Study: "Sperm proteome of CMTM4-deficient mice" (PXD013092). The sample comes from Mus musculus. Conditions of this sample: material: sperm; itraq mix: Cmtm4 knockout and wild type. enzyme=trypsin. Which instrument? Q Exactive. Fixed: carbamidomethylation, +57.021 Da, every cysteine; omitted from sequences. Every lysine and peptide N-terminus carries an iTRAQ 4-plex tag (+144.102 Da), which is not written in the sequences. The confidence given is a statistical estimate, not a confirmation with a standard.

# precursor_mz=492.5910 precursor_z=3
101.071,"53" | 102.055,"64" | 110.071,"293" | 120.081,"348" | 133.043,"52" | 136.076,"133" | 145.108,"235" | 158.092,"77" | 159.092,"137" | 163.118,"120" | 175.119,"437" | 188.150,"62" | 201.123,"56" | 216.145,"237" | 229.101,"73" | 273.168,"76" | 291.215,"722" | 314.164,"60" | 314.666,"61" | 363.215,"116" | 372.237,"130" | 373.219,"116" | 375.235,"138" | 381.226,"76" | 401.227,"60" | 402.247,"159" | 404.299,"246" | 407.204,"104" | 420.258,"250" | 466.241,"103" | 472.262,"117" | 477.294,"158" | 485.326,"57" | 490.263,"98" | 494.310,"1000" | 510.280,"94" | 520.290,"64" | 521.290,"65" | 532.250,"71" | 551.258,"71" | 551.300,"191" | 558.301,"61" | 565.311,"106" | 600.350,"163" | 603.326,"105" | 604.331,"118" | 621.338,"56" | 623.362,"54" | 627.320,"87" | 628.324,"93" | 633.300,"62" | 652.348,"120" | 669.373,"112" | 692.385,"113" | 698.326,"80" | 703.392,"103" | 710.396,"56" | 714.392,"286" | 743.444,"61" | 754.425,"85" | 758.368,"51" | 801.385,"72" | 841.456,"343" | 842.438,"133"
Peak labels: 175.12 = y1+ | 375.24 = y3+ | 490.26 = y4+ | 627.32 = y5+ | 314.16 = y5++ | 373.22 = b2+ | 520.29 = b3+ | 621.34 = b4+ | 158.09 = y1-NH3+ | 603.33 = b4-H2O+ | 102.06 = Imm-E | 110.07 = Imm-H | 120.08 = Imm-F | 145.11 = whole tag
Peptide call: LDFTVEHDSLR (confidence 99%)
Modifications: only the fixed ones
Precursor mass error: -1.8 ppm
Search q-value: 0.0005
Precursor neutral mass: 1474.751 Da